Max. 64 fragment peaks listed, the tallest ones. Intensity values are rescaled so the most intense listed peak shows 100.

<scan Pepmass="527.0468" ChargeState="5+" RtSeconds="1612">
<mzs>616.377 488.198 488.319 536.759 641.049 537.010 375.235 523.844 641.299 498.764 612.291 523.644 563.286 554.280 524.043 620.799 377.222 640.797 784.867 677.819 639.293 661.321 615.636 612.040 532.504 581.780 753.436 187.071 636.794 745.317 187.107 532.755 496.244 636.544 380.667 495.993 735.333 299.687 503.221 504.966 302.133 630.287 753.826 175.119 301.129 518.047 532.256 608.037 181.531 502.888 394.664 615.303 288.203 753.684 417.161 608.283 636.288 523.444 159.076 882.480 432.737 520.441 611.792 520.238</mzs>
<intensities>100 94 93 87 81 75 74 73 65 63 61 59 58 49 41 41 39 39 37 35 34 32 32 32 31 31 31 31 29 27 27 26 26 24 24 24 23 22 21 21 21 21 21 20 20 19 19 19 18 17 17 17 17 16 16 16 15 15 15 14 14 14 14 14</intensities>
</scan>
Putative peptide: ADK(cm)DYHFKVDNDENEHQLSLR
Assignment confidence: 65%
Competing matches: none close
Identified fragments:
a2: 159.076
y1: 175.119
b2: 187.071
y2: 288.203
y5-H2O^2: 299.687
int(YH): 301.129
int(DK(cm)): 302.133
y3: 375.235
y6^2: 377.222
b6^2: 394.664
int(DK(cm)D): 417.161
y7-H2O^2: 432.737
b4: 488.198
y4: 488.319
y8^2: 498.764
b12^3: 502.888
b12^3+i: 503.221
precursor-H2O^5: 523.444
precursor-NH3^5: 523.644
precursor-NH3^5+i: 523.844
precursor-NH3^5+2i: 524.043
y9-H2O^2: 554.280
y9^2: 563.286
b9^2: 581.780
y10-H2O^2: 611.792
y10-NH3^2: 612.291
y15^3: 615.303
y15^3+i: 615.636
y5: 616.377
y10^2: 620.799
b10-H2O^2: 630.287
b10^2: 639.293
y11^2: 677.819
y12^2: 735.333
b12-NH3^2: 745.317
y6: 753.436
y18^3: 753.684
b12^2: 753.826
y13^2: 784.867
y7: 882.480

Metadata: Biological source: Homo sapiens. Sample details: strain: JVM2; material: nuclear protein extract; genotype: BioID2-SOX11 fusion; treatment: doxycycline 0.1 ug/mL and biotin 50 uM; time: 24 h; extract: streptavidin pull-down of biotinylated proteins. Digestion was done with trypsin. The measurements used Orbitrap Fusion Lumos as the mass spectrometer and HCD for fragmentation.